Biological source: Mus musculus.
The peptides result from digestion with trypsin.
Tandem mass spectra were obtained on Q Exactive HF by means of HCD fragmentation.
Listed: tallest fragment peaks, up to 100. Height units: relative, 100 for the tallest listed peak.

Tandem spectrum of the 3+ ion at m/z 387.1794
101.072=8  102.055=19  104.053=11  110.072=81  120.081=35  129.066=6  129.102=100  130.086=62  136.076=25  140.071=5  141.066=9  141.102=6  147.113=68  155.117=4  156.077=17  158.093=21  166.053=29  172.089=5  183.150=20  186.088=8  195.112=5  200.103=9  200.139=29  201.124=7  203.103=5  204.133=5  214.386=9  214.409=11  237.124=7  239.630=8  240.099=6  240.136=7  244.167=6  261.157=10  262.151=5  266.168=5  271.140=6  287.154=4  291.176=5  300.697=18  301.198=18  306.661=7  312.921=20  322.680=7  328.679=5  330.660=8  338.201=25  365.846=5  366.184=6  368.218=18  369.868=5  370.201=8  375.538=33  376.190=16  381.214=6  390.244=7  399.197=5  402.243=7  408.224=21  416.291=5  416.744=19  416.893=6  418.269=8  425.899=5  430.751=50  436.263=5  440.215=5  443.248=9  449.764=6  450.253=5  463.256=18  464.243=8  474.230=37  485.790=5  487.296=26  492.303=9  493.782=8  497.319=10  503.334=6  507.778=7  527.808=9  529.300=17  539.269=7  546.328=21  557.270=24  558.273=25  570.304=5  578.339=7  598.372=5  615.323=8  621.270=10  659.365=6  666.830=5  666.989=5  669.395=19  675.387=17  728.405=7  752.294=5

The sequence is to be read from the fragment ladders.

Precursor at m/z 387.1794 and 3+, hence neutral mass 1158.516 Da.

y ions in order from the C-terminus, measured from water plus a proton (19.018):
y1 147.113: +128.095 = K
y2 204.133: +57.020 = G
y3 261.157: +57.024 = G
y4 408.224: +147.067 = F
y5 539.269: +131.045 = M
From the last y ion up to MH+: 620.25 = a stretch of undetermined residues

The b-ion series, read from the N-terminus, with a start of 1.007 (one proton):
b(n) 474.230: +473.223 = a stretch of undetermined residues
b(n) 621.270: +147.040 = M(+15.99)
b(n) 752.294: +131.024 = M

Sequence with mass gaps: <473.223>M(ox)MFGGK.

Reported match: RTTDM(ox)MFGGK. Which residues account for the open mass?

473.223: RTTD, 473.223 by calculation
The peptide's calculated mass is 1158.516 Da.

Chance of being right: 0.90
Competing matches: RTTDMM(ox)FGGK	0.10
What each peak is under the best match: 147.113 [y1] | 204.133 [y2] | 261.157 [y3] | 408.224 [y4] | 539.269 [y5] | 474.230 [b4] | 621.270 [b5] | 752.294 [b6] | 129.102 [y1-H2O] | 130.086 [y1-NH3] | 557.270 [b5-CH4SO] | 365.846 [precursor-CH4SO 3+] | 104.053 [imm M] | 120.081 [imm F] | 366.184 [precursor-CH4SO 3+ isotope]